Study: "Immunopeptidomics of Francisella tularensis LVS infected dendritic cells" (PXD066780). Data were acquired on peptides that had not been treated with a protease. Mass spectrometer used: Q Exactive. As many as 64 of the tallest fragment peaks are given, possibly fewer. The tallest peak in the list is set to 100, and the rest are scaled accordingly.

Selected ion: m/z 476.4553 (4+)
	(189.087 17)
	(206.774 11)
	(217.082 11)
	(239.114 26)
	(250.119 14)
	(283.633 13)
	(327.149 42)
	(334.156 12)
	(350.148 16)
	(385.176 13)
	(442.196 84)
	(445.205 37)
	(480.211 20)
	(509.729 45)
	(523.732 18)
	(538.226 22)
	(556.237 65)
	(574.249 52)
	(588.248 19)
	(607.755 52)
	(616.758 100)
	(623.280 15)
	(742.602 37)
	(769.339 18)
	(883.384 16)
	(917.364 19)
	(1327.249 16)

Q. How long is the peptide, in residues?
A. 16 residues in total.

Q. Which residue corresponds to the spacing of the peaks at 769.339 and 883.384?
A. The match is asparagine (N): gap 114.045, residue mass 114.043.

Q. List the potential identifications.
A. DTVC[Carbamidomethyl]RHNYEGPETHTS
Reliability: 99%

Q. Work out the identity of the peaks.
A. 189.087: a2; 217.082: b2; 239.114: TH internal; 327.149: y6-H2O++; 385.176: b6++; 442.196: b7++; 445.205: y4; 523.732: b8++; 556.237: y5-H2O; 574.249: y5; 588.248: b9++; 607.755: b10-H2O++; 616.758: b10++; 769.339: b6; 883.384: b7

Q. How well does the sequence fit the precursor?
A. The theoretical value, m/z 476.4563, yields a relative error of -2.2 ppm.

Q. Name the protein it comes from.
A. H-2 class II histocompatibility antigen, A beta chain (H2-Ab1, P14483, Mus musculus), residues 103 to 118 (shared; other genes: 6).

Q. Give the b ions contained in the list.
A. b2, b6, b7, b8, b9 and b10.

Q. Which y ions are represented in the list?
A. y4 and y5.